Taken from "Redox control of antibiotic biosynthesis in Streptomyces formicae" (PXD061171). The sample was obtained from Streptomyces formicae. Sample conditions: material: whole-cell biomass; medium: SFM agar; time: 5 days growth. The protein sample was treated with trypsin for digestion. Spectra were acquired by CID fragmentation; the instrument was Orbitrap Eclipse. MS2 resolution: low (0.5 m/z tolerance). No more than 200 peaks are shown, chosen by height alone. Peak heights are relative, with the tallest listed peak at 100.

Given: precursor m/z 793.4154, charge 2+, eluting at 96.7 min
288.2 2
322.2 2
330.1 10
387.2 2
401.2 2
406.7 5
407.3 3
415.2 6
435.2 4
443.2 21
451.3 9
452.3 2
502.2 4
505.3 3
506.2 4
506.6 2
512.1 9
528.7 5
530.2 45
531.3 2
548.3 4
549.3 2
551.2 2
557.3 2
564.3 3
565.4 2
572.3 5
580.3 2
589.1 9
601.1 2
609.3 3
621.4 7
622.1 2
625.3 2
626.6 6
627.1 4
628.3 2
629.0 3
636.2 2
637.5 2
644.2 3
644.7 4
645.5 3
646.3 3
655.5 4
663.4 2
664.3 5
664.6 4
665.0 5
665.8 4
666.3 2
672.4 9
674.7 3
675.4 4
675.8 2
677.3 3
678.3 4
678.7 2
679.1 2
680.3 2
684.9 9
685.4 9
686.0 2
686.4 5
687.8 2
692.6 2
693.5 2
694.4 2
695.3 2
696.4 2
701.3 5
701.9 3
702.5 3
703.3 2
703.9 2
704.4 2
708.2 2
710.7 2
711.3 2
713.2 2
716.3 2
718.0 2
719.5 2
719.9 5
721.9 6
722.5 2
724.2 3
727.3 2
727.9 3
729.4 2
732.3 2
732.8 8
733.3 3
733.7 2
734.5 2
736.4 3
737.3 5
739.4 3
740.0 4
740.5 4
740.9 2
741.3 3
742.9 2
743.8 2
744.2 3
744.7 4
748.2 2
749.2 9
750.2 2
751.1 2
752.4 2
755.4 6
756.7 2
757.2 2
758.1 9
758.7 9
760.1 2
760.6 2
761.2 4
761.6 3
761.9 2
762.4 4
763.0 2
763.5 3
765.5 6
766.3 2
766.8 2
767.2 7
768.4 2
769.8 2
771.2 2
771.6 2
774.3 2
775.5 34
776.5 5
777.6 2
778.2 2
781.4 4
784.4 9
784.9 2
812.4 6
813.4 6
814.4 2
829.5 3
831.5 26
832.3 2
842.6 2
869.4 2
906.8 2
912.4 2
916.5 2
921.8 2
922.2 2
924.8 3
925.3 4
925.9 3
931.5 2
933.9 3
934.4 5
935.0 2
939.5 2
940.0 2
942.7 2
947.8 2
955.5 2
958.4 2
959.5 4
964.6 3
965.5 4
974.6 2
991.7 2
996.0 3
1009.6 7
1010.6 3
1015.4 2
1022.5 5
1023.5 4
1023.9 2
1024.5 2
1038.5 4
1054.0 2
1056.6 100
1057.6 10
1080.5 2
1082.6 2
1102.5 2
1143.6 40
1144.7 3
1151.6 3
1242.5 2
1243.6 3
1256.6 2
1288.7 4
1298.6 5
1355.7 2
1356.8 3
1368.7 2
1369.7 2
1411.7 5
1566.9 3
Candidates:
* (ac)-TADLSPQPLDAFLR, firm
PTMs: acetylation on the N-terminus
Calculated mass: 1584.8148 Da
Explained intensity: 38%
Protein match: Neprosin PEP catalytic domain-containing protein (KY5_7519, A0A291QLY1)
Position in protein: 2-15
Species: Streptomyces formicae
Assignments: 1056.6 y9, 530.2 b5, 1143.6 y10, 831.5 y7, 443.2 b4, 1057.6 y9 M+1, 330.1 b3, 784.4 prec-H2O^2, 512.1 b5-H2O, 621.4 y5, 755.4 b7, 415.2 a4, 1411.7 b13, 737.3 b7-H2O, 1298.6 b12, 502.2 a5, 435.2 y3, 959.5 y8, 1038.5 y9-H2O, 965.5 b9, 506.2 y4, 1151.6 b11, 1144.7 y10 M+1, 609.3 b6-H2O, 832.3 y7 M+1, 531.3 b5 M+1